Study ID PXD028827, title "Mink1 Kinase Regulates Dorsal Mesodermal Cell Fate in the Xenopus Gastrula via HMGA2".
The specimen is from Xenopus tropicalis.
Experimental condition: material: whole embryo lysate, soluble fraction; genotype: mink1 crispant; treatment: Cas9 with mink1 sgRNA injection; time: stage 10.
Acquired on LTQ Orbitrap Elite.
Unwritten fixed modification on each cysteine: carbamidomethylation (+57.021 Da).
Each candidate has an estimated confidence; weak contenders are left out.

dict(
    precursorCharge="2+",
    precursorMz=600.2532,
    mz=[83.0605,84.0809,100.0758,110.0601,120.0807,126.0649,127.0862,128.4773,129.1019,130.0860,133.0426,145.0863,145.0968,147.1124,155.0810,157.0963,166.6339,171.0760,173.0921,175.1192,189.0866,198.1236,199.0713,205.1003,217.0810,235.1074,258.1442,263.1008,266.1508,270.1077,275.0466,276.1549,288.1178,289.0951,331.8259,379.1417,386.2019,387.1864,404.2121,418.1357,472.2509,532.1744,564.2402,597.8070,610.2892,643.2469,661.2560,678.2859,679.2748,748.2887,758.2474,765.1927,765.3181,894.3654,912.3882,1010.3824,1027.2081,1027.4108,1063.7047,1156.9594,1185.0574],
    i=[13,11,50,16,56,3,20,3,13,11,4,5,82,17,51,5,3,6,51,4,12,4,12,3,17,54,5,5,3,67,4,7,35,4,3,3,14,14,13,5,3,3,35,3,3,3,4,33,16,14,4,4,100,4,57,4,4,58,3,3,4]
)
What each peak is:
y1+	147.1124
y2+	276.1549
y3+	404.2121
y4+	564.2402
y5+	678.2859
y6+	765.3181
y7+	912.3882
y8+	1027.4108
b2+	173.0921
b3+	288.1178
y1-H2O+	129.1019
y1-NH3+	130.0860
y2-H2O+	258.1442
y3-H2O+	386.2019
y3-NH3+	387.1864
y5-NH3+	661.2560
y6-NH3+	748.2887
y7-H2O+	894.3654
y8-NH3+	1010.3824
b2-H2O+	155.0810
b3-H2O+	270.1077
a2+	145.0968
int. TD-CO	189.0866
int. TD-H2O	199.0713
int. TD	217.0810
int. FS	235.1074
int. DF	263.1008
int. CQ	289.0951
int. CQE	418.1357
int. NCQE	532.1744
Imm-K-NH3	84.0809
Imm-F	120.0807
Imm-C(cam)	133.0426
Top candidate: ATDFSNCQEK [almost certain, 99%]
Modifications: only the fixed ones; Calculated mass: 1198.4925 Da; Precursor error: -0.5 ppm; Bond coverage: 8 of 9; Order not fixed by the main ion series: A1-T2